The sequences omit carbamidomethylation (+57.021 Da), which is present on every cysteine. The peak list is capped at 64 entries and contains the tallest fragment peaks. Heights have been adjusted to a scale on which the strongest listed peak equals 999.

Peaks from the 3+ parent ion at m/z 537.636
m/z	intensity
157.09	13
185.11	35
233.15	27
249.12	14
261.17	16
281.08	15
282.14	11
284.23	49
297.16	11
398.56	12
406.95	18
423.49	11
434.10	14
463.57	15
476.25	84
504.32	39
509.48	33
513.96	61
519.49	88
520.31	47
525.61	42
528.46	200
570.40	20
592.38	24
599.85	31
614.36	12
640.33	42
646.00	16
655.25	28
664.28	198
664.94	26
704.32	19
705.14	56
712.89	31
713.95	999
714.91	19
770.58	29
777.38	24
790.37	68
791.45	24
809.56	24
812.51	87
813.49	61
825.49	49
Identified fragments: b2 = 185.11, b3 = 284.23, y12³⁺ = 476.25, y5 = 592.38, y10²⁺ = 599.85, y11²⁺ = 664.28, y12²⁺ = 713.95, y13²⁺ = 770.58
Best hit: ALVER[Label:13C(6)15N(4)]PETLEDGK[Label:13C(6)15N(2)]K[Label:13C(6)15N(2)]
Match confidence: confident
PTMs: a heavy SILAC label on R5, a heavy SILAC label on K13 and a heavy SILAC label on K14
Formula: C50[13C]18H117N11[15N]8O24
Intensity explained: 53%
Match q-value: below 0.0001
Source protein: Sodium:alanine symporter family protein (NWMN_1269, A0A0H3K8F6)
Protein's organism: Staphylococcus aureus
Measured neutral mass: 1609.886 Da
Order not shown by the fragments: R5-L9, E10-K14

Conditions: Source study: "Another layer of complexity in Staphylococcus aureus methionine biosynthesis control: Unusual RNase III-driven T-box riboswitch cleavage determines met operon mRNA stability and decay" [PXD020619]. The biological material was derived from Staphylococcus aureus subsp. aureus str. Newman. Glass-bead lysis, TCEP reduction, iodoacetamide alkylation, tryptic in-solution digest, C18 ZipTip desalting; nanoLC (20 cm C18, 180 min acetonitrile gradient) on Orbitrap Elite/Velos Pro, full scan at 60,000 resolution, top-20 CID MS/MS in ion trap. Sample details: strain: Newman; material: cells; medium: chemically defined medium without methionine; treatment: methionine addition after methionine deprivation; dose: 10 mM methionine. Proteolysis was carried out with trypsin. Expect fragment mass errors of up to 0.5 m/z.